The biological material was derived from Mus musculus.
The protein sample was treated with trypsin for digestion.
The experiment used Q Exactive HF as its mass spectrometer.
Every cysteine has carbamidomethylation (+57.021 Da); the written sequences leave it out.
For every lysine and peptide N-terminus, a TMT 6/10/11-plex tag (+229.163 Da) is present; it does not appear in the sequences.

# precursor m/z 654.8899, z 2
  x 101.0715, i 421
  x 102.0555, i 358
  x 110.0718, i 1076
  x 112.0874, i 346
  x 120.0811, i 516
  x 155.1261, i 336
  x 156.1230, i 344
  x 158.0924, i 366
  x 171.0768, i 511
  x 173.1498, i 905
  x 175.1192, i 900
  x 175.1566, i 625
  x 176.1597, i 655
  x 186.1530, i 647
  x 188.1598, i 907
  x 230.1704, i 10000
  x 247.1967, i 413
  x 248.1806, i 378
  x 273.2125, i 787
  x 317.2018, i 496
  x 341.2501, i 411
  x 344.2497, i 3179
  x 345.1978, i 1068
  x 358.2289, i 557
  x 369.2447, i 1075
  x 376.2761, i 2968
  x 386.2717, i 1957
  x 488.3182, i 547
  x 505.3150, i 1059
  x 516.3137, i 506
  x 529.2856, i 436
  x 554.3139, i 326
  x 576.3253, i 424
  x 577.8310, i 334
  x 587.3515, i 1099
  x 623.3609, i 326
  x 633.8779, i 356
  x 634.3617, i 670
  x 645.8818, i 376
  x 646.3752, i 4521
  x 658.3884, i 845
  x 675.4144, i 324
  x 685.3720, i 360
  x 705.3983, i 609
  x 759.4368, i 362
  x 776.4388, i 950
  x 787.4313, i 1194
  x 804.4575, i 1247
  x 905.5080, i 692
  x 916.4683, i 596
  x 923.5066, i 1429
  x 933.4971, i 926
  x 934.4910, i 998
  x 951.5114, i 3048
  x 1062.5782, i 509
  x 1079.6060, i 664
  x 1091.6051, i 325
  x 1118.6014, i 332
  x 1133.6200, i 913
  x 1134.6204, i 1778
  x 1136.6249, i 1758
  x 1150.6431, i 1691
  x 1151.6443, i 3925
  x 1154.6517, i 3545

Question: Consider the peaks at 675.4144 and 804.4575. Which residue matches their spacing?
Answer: Difference 129.0431, in line with glutamate (E) (residue mass 129.0426).

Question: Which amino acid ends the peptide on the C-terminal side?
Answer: Lysine (K).

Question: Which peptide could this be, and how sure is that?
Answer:
  RFAAEEK (confidence 99%)

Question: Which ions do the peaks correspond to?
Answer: whole tag = 230.1704, prec-NH3²⁺ = 646.3752, y_1 = 376.2761, b_1 = 386.2717, y_6 = 923.5066, b_5 = 804.4575, b_5-NH3 = 787.4313, b_3-NH3 = 587.3515, y_2 = 505.3150, y_5 = 776.4388, b_6 = 933.4971, b_4-NH3 = 658.3884, a_6 = 905.5080, y_3 = 634.3617, y_4 = 705.3983, b_6-NH3 = 916.4683, immonium F = 120.0811, b_2-NH3 = 516.3137, prec-H2O²⁺ = 645.8818, immonium E = 102.0555, immonium R-NH3 = 112.0874, b_4 = 675.4144

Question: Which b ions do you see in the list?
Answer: b1, b4, b5 and b6.

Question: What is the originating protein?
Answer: Titin (Ttn, A2ASS6), residues 10349 to 10355.

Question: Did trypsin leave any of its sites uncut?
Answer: Number missed: 1, directly after R1.